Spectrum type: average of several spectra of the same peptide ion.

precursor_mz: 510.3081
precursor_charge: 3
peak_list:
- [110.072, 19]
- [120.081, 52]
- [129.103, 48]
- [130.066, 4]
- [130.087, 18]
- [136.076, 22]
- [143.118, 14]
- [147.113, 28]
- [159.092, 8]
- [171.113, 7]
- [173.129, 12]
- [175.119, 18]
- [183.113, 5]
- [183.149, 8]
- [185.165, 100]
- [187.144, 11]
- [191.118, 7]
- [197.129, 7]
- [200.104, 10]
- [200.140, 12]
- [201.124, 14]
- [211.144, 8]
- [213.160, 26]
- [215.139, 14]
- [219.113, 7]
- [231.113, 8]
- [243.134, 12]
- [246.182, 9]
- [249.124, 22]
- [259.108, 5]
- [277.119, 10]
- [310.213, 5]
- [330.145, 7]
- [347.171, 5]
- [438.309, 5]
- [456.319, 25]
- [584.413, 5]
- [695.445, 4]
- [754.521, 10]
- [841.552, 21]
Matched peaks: y1 +K at 147.113 | y2 +V at 246.182 | y4 +PL at 456.319 | y5 +K at 584.413 | y7 +GL at 754.521 | y8 +S at 841.552 | b2 +VI at 213.160 | y1-H2O at 129.103 | y1-NH3 at 130.087 | y4-H2O at 438.309 | a2 at 185.165 | internal GL-CO at 143.118 | internal GL at 171.113 | internal PL-CO at 183.149 | internal FA-CO at 191.118 | internal AQ at 200.104 | internal PL at 211.144 | internal IE-CO at 215.139 | internal FA at 219.113 | internal IE at 243.134 | internal EF-CO at 249.124 | internal EF-H2O at 259.108 | internal EF at 277.119 | internal PLV at 310.213 | internal FAQ at 347.171 | imm(F) at 120.081
Assignment: VIEFAQSGLKPLVK
Certainty: 0.99
Not ruled out: none in contention
Bonds covered: 7 of 13 | Protein's organism: Escherichia coli

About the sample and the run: Species: Escherichia coli. Tandem mass spectra were obtained by HCD.